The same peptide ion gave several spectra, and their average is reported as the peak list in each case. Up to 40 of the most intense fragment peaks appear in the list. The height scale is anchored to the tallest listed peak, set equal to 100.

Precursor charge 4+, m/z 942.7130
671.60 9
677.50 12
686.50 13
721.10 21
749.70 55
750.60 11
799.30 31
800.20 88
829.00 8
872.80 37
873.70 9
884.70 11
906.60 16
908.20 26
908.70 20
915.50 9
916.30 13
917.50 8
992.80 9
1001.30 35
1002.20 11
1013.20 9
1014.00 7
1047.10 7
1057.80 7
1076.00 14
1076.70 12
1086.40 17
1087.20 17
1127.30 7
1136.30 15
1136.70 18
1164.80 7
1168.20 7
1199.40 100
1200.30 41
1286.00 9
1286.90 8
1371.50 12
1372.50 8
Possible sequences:
1) VC[Carbamidomethyl]SMMHLPLQSSPEGLDAAFVGVPLDTGTSNRPGAR: probable
Calculated monoisotopic mass: 3766.8229 Da | Explained intensity: 68% | Bonds covered: 11 of 35 | Protein's organism: Rattus norvegicus | Residues the ladder does not order: V1-Q10, P13-G15, D17-A18, F20-V21, P24-T27, G28-R36
Peak assignments: y13++ (671.60), b12++ (686.50), y14++ (721.10), y15++ (749.70), b14++ or y16++ (799.30), y24+++ (800.20), y25+++ (829.00), y17++ (872.80), b16++ (884.70), y18++ (908.20), y9 (915.50), y20++ (1001.30), b19++ (1013.20), y21++ (1057.80), y22++ or b20++ (1086.40), b21-H2O++ (1127.30), b21++ (1136.30), y24++ (1199.40), y26++ (1286.00), b12 (1371.50), b12 isotope (1372.50)

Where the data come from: Taxon: Rattus norvegicus. Fragmentation mode: CID. Low-resolution MS/MS; allow 0.5 m/z on fragment masses.